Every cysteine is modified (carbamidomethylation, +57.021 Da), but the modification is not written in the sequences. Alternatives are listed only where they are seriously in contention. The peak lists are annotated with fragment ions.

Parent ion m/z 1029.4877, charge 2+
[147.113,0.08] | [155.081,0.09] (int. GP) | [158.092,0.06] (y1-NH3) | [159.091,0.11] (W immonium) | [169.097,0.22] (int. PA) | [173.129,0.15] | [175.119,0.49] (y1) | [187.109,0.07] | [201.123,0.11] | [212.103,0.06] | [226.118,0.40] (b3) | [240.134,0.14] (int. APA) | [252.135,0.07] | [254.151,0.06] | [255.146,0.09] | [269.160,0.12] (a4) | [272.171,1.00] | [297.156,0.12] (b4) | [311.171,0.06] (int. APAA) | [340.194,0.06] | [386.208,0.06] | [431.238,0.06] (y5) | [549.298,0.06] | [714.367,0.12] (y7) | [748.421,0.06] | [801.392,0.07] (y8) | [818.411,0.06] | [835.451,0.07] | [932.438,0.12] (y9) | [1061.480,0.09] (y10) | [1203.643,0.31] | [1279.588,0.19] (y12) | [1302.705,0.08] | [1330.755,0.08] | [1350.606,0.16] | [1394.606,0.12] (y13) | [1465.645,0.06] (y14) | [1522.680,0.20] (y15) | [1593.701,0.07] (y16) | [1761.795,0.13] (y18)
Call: AGPAPAAGADAFEMSPWGAAGR
Conf.: very strong, 98%
PTMs: none | Formula: C90H132N26O28S | Theoretical neutral mass: 2056.9425 Da | Error: +8.9 ppm | Explained intensity: 53% | Measured neutral mass: 2056.961 Da

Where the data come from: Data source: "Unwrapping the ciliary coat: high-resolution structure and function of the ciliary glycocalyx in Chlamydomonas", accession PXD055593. Origin (species): Chlamydomonas reinhardtii. The study characterises the ciliary glycocalyx of Chlamydomonas reinhardtii, whose main component is the mucin-like glycoprotein FMG1B, using cryo-EM, cryo-ET and proteomics, and compares wild type with fmg1b and fmg1a-fmg1b mutants. The runs deposited here are in-source CID LC-MS/MS analyses of isolated cilia from the wild-type strain, used to identify N-glycosites of FMG1B. Sample details: strain: M32; genotype: wild type; material: isolated cilia. Digested with trypsin. MS/MS on Q Exactive HF, fragmentation by HCD.